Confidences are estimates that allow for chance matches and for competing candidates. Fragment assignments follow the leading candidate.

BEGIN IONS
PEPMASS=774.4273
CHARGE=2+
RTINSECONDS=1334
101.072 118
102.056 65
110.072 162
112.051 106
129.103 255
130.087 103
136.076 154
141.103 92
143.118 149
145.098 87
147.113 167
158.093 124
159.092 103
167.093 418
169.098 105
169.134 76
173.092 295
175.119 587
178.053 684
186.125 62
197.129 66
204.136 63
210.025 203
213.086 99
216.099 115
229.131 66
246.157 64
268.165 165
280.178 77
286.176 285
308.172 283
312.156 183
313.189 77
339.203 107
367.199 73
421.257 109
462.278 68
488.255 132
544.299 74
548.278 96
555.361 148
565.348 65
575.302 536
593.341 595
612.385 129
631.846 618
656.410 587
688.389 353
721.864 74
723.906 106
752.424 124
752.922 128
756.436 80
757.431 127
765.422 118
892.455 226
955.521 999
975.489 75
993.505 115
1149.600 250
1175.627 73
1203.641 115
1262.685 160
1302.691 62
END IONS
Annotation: 110.072 imm H; 145.098 a2+; 158.093 y1-NH3+; 173.092 b2+; 175.119 y1+; 229.131 y2-NH3+; 246.157 y2+; 268.165 b3-H2O+; 280.178 int. LH(cam)-CO; 286.176 b3+; 308.172 int. LH(cam); 421.257 int. ILH(cam); 555.361 y5+; 565.348 a5+; 575.302 y10++; 593.341 b5+; 631.846 y11++; 656.410 y6+; 688.389 y12++; 723.906 y13++; 765.422 parent-H2O++; 892.455 b8+; 955.521 y9+; 975.489 b9-H2O+; 993.505 b9+; 1149.600 y10+; 1203.641 b11+; 1262.685 y11+
Proposed sequence: TAILH(cam)PSDTPLVAR (prob. 90%)
Modifications: carbamidomethylation on H5 | Chemical formula: C68H114N20O21 | Theoretical neutral mass: 1546.8467 Da | Cleavages seen: 10 of 13 | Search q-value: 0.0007 | Neutral mass: 1546.840 Da | Residues whose order the peaks leave open: P6-D8, P10-L11

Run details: The analysed material came from Methylomonas sp. Sample details: strain: DH-1; material: cells; medium: nitrate mineral salts medium with 20% methane. Protease used: trypsin. Mass spectrometer Q Exactive Plus, fragmentation HCD.